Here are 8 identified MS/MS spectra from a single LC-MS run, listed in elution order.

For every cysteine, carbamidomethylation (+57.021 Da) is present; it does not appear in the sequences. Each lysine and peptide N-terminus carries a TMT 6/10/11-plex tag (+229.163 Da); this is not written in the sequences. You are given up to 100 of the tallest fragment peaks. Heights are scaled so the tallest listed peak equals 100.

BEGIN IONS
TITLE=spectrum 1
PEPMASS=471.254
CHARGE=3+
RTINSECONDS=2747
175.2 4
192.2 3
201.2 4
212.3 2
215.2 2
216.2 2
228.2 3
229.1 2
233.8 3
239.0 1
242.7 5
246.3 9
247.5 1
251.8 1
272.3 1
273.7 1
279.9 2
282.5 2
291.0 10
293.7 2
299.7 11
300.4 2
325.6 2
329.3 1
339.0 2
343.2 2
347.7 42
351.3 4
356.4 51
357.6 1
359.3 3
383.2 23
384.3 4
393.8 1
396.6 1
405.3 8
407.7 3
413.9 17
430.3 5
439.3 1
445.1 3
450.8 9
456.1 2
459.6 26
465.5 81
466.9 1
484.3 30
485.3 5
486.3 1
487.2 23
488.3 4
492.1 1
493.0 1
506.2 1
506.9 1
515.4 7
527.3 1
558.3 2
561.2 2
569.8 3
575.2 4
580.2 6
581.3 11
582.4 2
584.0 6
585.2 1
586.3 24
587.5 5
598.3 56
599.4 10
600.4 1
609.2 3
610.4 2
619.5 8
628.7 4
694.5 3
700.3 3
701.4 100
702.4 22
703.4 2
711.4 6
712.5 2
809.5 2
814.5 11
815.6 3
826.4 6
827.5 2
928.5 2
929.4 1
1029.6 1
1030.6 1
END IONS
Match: EAGVDINTHAR, very high
Protein: cysteine--tRNA ligase (PAPYR_3991, A0ABQ8UL42) | Taxon: Paratrimastix pyriformis
Matched peaks:
175.2: y1
246.3: y2
383.2: y3
192.2: y3++
484.3: y4
242.7: y4++
598.3: y5
299.7: y5++
711.4: y6
356.4: y6++
826.4: y7
413.9: y7++
359.3: b1
430.3: b2
487.2: b3
586.3: b4
701.4: b5
351.3: b5++
814.5: b6
928.5: b7
515.4: b8++
584.0: b9++
619.5: b10++
228.2: y2-H2O
581.3: y5-NH3
809.5: y7-NH3
465.5: prec-H2O+++
384.3: y3 isotope
485.3: y4 isotope
488.3: b3 isotope
582.4: y5-NH3 isotope
587.5: b4 isotope
599.4: y5 isotope
702.4: b5 isotope
712.5: y6 isotope
815.6: b6 isotope
827.5: y7 isotope
929.4: b7 isotope

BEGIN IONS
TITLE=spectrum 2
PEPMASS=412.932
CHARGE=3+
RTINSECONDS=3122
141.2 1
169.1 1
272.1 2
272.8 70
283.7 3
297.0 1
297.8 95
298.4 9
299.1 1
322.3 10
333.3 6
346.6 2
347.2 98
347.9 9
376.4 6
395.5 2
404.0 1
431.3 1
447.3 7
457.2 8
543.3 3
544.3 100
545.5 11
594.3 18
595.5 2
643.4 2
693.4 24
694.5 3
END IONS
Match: GAVHVPAK, very high
Protein: Microtubule-associated protein (PAPYR_3485, A0ABQ8USV7) | Taxon: Paratrimastix pyriformis
Matched peaks:
376.4: y1
447.3: y2
544.3: y3
272.8: y3++
643.4: y4
322.3: y4++
457.2: b3
594.3: b4
297.8: b4++
693.4: b5
347.2: b5++
545.5: y3 isotope
595.5: b4 isotope
694.5: b5 isotope

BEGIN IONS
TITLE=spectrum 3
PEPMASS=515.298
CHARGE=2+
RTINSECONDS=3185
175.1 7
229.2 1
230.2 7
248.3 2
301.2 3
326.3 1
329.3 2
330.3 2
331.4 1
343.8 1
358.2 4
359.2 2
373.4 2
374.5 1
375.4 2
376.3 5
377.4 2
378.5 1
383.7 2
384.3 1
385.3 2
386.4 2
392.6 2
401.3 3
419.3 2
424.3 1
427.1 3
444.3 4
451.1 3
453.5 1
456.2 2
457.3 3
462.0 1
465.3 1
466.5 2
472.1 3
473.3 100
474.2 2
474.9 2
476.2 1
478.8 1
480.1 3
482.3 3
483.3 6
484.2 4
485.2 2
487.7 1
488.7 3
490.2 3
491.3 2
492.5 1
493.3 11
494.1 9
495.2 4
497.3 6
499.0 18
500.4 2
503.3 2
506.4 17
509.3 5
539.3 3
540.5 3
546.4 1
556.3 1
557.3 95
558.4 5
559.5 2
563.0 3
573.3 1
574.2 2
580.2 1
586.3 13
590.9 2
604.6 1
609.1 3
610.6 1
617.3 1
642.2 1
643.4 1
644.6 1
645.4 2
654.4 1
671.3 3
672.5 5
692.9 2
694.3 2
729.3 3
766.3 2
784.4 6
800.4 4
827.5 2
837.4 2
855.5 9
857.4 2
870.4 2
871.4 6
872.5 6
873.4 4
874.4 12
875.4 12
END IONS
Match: AGDLPTAR, very high
Protein: Pre-mRNA-processing factor 6 (PAPYR_10087, A0ABQ8U9I2) | Taxon: Paratrimastix pyriformis
Matched peaks:
175.1: y1
444.3: y4
557.3: y5
301.2: b1
358.2: b2
473.3: b3
586.3: b4
784.4: b6
855.5: b7
539.3: y5-H2O
506.4: prec-H2O++
474.2: b3 isotope

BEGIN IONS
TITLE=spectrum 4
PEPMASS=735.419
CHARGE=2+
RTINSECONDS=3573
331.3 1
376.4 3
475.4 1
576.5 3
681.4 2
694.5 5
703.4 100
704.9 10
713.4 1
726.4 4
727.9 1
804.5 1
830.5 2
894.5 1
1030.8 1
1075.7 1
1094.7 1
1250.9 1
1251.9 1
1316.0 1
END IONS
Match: TSTM[+15.9949]VETVK, high
Protein: Histone H2A (PAPYR_2295, A0ABQ8UQ26) | Taxon: Paratrimastix pyriformis
Matched peaks:
376.4: y1
475.4: y2
576.5: y3
331.3: b1
894.5: b6
726.4: prec-H2O++

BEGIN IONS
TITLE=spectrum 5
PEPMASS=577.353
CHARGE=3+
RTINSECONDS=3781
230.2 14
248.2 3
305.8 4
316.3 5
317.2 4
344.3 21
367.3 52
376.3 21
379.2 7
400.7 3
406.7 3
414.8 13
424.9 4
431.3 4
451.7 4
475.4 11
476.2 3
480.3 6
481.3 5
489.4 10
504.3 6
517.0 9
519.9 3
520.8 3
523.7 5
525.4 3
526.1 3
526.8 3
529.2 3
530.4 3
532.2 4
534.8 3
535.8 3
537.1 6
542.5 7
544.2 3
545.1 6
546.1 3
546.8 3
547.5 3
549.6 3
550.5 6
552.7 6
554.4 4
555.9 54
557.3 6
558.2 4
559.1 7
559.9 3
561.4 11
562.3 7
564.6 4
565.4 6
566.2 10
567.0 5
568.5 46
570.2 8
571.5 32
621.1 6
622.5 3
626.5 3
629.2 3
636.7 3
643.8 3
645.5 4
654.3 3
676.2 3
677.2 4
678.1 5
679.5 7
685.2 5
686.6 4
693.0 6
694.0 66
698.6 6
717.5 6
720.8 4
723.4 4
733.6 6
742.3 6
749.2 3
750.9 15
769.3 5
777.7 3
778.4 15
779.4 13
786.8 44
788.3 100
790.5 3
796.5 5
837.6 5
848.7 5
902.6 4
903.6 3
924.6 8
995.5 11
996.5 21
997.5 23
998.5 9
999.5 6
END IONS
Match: NPEQAIDKK, very high
Protein: RNA binding protein (PAPYR_1901, A0ABQ8UYD9) | Taxon: Paratrimastix pyriformis
Matched peaks:
376.3: y1
733.6: y2
367.3: y2++
848.7: y3
517.0: y5++
694.0: y8++
344.3: b1
570.2: b3
997.5: b7
571.5: prec-H2O+++
998.5: b7 isotope

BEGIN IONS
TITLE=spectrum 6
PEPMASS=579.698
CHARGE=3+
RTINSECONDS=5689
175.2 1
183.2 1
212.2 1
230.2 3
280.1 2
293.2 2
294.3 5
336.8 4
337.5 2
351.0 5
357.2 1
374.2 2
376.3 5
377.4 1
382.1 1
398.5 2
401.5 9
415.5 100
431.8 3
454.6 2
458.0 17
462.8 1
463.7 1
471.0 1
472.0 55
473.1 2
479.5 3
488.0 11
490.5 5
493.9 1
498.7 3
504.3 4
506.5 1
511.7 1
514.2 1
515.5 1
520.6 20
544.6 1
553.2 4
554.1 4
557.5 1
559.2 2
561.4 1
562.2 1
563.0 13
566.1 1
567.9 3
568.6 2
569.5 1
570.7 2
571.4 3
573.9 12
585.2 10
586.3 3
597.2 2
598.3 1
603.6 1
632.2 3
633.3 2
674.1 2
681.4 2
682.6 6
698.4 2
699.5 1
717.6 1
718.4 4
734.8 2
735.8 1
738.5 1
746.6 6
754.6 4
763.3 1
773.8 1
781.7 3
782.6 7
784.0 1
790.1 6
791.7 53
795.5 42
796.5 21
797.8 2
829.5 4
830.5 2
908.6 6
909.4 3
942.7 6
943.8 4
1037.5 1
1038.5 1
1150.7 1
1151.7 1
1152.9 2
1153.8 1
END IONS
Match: KIEIPLPNAGAR, very high
Protein: 26S proteasome regulatory subunit S10B B (PAPYR_4116, A0ABQ8UMN2) | Taxon: Paratrimastix pyriformis
Matched peaks:
585.2: y6
293.2: y6++
698.4: y7
795.5: y8
908.6: y9
294.3: b1++
351.0: b2++
829.5: b3
415.5: b3++
942.7: b4
472.0: b4++
520.6: b5++
746.6: b10++
681.4: y7-NH3
573.9: prec-H2O+++
586.3: y6 isotope
699.5: y7 isotope
796.5: y8 isotope
830.5: b3 isotope
909.4: y9 isotope
943.8: b4 isotope

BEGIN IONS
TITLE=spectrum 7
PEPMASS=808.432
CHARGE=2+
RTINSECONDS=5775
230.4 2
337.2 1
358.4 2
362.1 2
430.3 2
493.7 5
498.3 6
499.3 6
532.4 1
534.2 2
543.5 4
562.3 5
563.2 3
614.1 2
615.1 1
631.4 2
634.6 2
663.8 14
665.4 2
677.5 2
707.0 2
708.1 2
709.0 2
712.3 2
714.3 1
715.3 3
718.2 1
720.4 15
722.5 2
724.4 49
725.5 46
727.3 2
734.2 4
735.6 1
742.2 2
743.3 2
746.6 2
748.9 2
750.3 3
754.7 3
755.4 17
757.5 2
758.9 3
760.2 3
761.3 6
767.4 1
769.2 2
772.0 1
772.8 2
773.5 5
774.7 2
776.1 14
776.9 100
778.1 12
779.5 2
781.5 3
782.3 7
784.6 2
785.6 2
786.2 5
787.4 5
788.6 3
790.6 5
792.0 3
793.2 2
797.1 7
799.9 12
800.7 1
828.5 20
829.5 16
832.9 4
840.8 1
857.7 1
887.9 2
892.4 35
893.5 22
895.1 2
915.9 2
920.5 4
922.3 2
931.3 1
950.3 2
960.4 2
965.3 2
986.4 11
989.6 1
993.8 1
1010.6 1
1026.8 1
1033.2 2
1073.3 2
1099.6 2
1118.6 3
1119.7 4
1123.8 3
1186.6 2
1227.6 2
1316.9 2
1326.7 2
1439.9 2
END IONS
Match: AELSM[+15.9949]DPEPLLR, high
Protein: Small nuclear ribonucleoprotein component (PAPYR_3939, A0ABQ8UKZ9) | Taxon: Paratrimastix pyriformis
Matched peaks:
498.3: y4
724.4: y6
986.4: y8
493.7: y8++
892.4: b6
1118.6: b8
893.5: b6 isotope

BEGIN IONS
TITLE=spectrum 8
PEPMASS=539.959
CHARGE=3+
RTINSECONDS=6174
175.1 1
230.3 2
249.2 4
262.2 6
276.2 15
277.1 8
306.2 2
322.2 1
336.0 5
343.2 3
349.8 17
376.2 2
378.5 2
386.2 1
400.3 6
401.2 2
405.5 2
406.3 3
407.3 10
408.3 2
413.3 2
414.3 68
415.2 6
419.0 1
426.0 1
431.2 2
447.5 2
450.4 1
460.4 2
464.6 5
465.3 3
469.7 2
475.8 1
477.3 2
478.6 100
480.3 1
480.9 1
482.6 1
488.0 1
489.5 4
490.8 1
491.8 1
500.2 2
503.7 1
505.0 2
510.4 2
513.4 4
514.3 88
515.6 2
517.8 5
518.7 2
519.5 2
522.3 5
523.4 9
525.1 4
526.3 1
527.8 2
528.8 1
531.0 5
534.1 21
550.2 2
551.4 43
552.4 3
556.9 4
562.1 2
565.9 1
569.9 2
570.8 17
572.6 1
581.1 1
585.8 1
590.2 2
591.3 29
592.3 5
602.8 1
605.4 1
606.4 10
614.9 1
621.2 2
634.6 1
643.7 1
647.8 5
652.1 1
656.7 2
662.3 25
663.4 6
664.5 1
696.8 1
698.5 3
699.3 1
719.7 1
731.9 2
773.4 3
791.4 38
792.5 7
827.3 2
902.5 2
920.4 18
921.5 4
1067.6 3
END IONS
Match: IAHFEEALATMR, very high
Protein: Ankyrin repeat protein (PAPYR_10338, A0ABQ8U654) | Taxon: Paratrimastix pyriformis
Matched peaks:
306.2: y2
407.3: y3
591.3: y5
662.3: y6
791.4: y7
920.4: y8
1067.6: y9
343.2: b1
414.3: b2
551.4: b3
276.2: b3++
698.5: b4
349.8: b4++
478.6: b6++
514.3: b7++
570.8: b8++
606.4: b9++
523.4: a3
408.3: y3 isotope
415.2: b2 isotope
552.4: b3 isotope
592.3: y5 isotope
663.4: y6 isotope
699.3: b4 isotope
792.5: y7 isotope
921.5: y8 isotope

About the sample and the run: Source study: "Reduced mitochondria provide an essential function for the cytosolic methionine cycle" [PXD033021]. Derived from Paratrimastix pyriformis. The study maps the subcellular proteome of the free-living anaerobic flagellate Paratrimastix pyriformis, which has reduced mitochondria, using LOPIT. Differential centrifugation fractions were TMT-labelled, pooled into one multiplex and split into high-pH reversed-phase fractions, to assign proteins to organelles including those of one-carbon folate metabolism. Conditions of this sample: material: cells; tmt channels: differential centrifugation subcellular fractions (LOPIT). Digest: trypsin. The mass spectrometer used was Orbitrap Fusion, with CID as the fragmentation method. The fragment scans are low resolution (about ±0.5 m/z).